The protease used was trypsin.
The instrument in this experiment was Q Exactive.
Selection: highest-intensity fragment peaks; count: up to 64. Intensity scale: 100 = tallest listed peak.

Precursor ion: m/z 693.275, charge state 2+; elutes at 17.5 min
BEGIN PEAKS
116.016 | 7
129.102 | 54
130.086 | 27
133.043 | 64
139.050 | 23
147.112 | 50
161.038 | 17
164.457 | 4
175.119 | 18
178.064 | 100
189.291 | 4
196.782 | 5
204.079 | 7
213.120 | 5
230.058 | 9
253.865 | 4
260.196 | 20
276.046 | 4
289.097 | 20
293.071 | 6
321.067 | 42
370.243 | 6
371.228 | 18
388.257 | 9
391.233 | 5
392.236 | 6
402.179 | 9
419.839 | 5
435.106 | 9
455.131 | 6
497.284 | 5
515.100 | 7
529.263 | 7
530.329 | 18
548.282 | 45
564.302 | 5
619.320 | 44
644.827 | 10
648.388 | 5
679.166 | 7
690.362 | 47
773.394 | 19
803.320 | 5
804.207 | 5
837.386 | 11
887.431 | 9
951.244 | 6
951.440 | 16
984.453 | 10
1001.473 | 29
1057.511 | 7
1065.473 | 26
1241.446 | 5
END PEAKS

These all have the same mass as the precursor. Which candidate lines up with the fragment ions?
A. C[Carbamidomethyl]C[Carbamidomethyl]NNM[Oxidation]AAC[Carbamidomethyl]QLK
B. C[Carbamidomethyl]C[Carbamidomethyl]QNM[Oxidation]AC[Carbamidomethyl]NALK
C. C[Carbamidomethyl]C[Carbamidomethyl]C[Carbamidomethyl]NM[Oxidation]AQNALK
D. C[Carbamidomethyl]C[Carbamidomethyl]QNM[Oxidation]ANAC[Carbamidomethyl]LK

C[Carbamidomethyl]C[Carbamidomethyl]NNM[Oxidation]AAC[Carbamidomethyl]QLK, candidate A. b and y ions with a match: 11 for A, 4 for B, 4 for C and 4 for D.

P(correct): 99%
Ions assigned: y1+ (147.11) | y2+ (260.20) | y3+ (388.26) | y4+ (548.28) | y5+ (619.32) | y6+ (690.36) | y7+ (837.39) | y8+ (951.44) | y9+ (1065.47) | b2+ (321.07) | b3+ (435.11) | y1-H2O+ (129.10) | y1-NH3+ (130.09) | y3-H2O+ (370.24) | y3-NH3+ (371.23) | y7-CH4SO+ (773.39) | y8-CH4SO+ (887.43) | y9-CH4SO+ (1001.47) | b5-NH3+ (679.17) | a1+ (133.04) | a2+ (293.07) | int(C[Carbamidomethyl]Q) (289.10) | int(C[Carbamidomethyl]QL) (402.18)